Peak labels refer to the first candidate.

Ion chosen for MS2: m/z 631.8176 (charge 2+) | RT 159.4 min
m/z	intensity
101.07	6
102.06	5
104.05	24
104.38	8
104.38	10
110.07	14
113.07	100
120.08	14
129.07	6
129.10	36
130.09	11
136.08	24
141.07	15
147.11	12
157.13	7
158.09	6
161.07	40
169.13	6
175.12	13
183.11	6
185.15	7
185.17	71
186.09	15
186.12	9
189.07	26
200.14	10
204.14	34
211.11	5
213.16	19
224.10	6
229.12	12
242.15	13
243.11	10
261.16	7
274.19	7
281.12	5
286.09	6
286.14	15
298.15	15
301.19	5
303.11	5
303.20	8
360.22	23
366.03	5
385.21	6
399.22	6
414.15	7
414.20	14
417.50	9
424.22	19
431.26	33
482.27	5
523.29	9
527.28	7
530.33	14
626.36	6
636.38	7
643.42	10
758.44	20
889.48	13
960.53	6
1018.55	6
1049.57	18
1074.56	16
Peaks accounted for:
ion	m/z
y1+ +K	147.11
y2+ +G	204.14
y3+ +V	303.20
y4+ +G	360.22
y5+ +A	431.26
y6+ +V	530.33
y7+ +L	643.42
y8+ +D	758.44
y9+ +M	889.48
y10+ +A	960.53
y12+ +GG	1074.56
b2+ +GM	189.07
b4+ +GG	303.11
y1-H2O+	129.10
y1-NH3+	130.09
y2-H2O+	186.12
a2+	161.07
internal-GGA	186.09
internal-DLVA	399.22
immonium M	104.05
Rank 1: GMGGAMDLVAGVGK
Confidence: 99%
Theoretical neutral mass: 1261.6159 Da; Mass error: +3.8 ppm; Backbone bonds with an ion: 11 of 13; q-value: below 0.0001; Order not shown by the fragments: G1-M2
Looks chimeric with: VIGDLQLVYNK, 2+, precursor 631.36. Ions: b2+ 213.16, y2+ 261.16, b4+ 385.21, y3+ 424.22, y4+ 523.29, y9+ 1049.57

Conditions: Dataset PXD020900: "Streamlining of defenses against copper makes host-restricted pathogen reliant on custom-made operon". This one is from Bordetella bronchiseptica. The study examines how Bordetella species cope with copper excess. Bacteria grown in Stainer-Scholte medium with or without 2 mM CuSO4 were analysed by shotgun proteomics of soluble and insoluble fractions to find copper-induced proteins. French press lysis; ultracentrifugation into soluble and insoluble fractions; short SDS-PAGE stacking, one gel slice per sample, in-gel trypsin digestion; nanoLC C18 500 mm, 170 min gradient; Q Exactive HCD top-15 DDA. Sample details: material: cells; medium: Stainer-Scholte medium. Digested with trypsin. Instrument = Q Exactive.